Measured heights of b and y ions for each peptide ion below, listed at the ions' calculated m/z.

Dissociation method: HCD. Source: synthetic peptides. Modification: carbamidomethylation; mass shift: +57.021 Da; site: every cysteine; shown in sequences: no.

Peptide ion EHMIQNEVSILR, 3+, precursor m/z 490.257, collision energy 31
175.119|0.11 y(1)
201.147|0.01 y(3)^2
244.663|0.01 y(4)^2
267.109|0.11 b(2)
288.203|0.11 y(2)
294.197|0.01 y(5)^2
320.150|0.02 b(5)^2
377.171|0.02 b(6)^2
398.149|0.25 b(3)
401.287|0.10 y(3)
441.692|0.03 b(7)^2
488.319|1.00 y(4)
511.233|0.15 b(4)
587.388|0.44 y(5)
639.292|0.12 b(5)
716.430|0.05 y(6)
753.335|0.11 b(6)
830.473|0.05 y(7)
882.377|0.10 b(7)
981.446|0.01 b(8)

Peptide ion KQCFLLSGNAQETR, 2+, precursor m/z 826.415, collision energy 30
175.119|0.09 y(1)
257.161|0.14 b(2)
276.167|0.23 y(2)
405.209|0.05 y(3)
417.191|0.11 b(3)
533.268|0.06 y(4)
564.260|0.08 b(4)
604.305|0.08 y(5)
677.344|0.17 b(5)
698.338|0.01 y(12)^2
718.348|0.06 y(6)
775.369|0.39 y(7)
790.428|0.19 b(6)
862.401|1.00 y(8)
877.460|0.06 b(7)
934.482|0.02 b(8)
975.485|0.70 y(9)
1048.524|0.02 b(9)
1088.569|0.40 y(10)
1119.562|0.02 b(10)
1235.638|0.26 y(11)
1247.620|0.01 b(11)
1376.663|0.01 b(12)
1395.669|0.35 y(12)
1523.727|0.04 y(13)

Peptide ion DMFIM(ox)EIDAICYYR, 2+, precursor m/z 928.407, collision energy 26
175.119|0.09 y(1)
247.075|0.47 b(2)
338.182|0.16 y(2)
394.143|0.82 b(3)
501.246|0.15 y(3)
507.227|0.22 b(4)
654.263|0.12 b(5)
661.276|0.78 y(4)
675.297|0.16 y(10)^2
731.839|0.10 y(11)^2
774.360|0.29 y(5)
783.305|0.23 b(6)
805.373|0.07 y(12)^2
845.397|0.30 y(6)
896.389|0.29 b(7)
960.424|1.00 y(7)
1011.416|0.03 b(8)
1073.508|0.52 y(8)
1082.453|0.12 b(9)
1195.537|0.03 b(10)
1202.551|0.57 y(9)
1349.586|0.70 y(10)
1462.671|0.11 y(11)

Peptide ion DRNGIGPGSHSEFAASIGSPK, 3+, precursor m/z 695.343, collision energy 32
147.113|0.22 y(1)
244.166|1.00 y(2)
272.135|0.04 b(2)
331.198|0.21 y(3)
388.219|0.20 y(4)
496.239|0.40 b(10)^2
501.303|0.08 y(5)
539.755|0.46 b(11)^2
556.284|0.30 b(5)
588.335|0.17 y(6)
604.276|0.65 b(12)^2
613.305|0.26 b(6)
615.809|0.22 y(12)^2
659.372|0.25 y(7)
677.810|0.50 b(13)^2
713.329|0.49 b(14)^2
730.409|0.30 y(8)
736.362|0.11 y(15)^2
748.847|0.42 b(15)^2
764.873|0.17 y(16)^2
767.379|0.20 b(8)
792.363|0.32 b(16)^2
849.926|0.03 y(18)^2
854.411|0.60 b(9)
877.478|0.38 y(9)
920.932|0.10 b(19)^2
969.459|0.03 b(20)^2
991.470|0.19 b(10)
1006.520|0.31 y(10)
1093.552|0.54 y(11)

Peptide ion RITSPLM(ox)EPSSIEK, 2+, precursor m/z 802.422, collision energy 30
147.113|0.65 y(1)
276.155|0.71 y(2)
371.240|0.14 b(3)
389.239|0.30 y(3)
408.226|0.06 b(7)^2
458.272|0.35 b(4)
472.747|0.22 b(8)^2
476.271|0.19 y(4)
521.273|0.07 b(9)^2
564.790|0.12 b(10)^2
608.306|0.04 b(11)^2
660.356|0.93 y(6)
668.409|0.31 b(6)
729.369|0.04 b(13)^2
789.399|0.16 y(7)
815.444|0.34 b(7)
936.434|0.06 y(8)
944.487|1.00 b(8)
1128.572|0.21 b(10)
1146.571|0.17 y(10)
1215.604|0.32 b(11)
1233.603|0.04 y(11)
1328.688|0.37 b(12)
1457.730|0.29 b(13)

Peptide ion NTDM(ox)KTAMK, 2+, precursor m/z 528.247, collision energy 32
147.113|1.00 y(1)
216.098|0.46 b(2)
278.153|0.31 y(2)
331.125|0.08 b(3)
349.190|0.18 y(3)
363.188|0.21 y(6)^2
420.701|0.26 y(7)^2
450.238|0.37 y(4)
471.225|0.67 y(8)^2
478.160|0.06 b(4)
578.333|0.24 y(5)
707.303|0.03 b(6)
725.368|0.27 y(6)
778.340|0.11 b(7)
840.395|0.66 y(7)
909.380|0.04 b(8)
941.443|0.09 y(8)

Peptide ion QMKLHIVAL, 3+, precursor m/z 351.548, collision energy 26
132.102|1.00 y(1)
203.139|0.10 y(2)
251.146|0.05 b(4)^2
319.676|0.10 b(5)^2
376.218|0.21 b(6)^2
425.752|0.10 b(7)^2
461.271|0.09 b(8)^2
638.344|0.32 b(5)
751.428|0.10 b(6)

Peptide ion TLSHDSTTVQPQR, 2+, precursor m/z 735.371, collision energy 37
175.119|0.28 y(1)
215.139|0.31 b(2)
400.230|0.33 y(3)
528.289|0.19 y(4)
584.789|0.26 y(10)^2
627.357|0.18 y(5)
728.405|0.26 y(6)
829.453|0.23 y(7)
916.485|0.91 y(8)
1031.512|1.00 y(9)
1168.571|0.14 y(10)
1255.603|0.30 y(11)

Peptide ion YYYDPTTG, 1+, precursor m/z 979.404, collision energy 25
177.087|0.02 y(2)
278.135|0.03 y(3)
327.134|0.24 b(2)
375.187|1.00 y(4)
490.214|0.25 y(5)
605.224|0.21 b(4)
653.278|0.08 y(6)
702.277|0.04 b(5)
803.325|0.08 b(6)
816.341|0.02 y(7)
904.372|0.12 b(7)

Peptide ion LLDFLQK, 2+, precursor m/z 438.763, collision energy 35
147.113|0.18 y(1)
227.175|0.26 b(2)
275.171|0.58 y(2)
342.202|0.12 b(3)
388.255|0.41 y(3)
489.271|0.10 b(4)
535.324|0.40 y(4)
650.351|1.00 y(5)
763.435|0.44 y(6)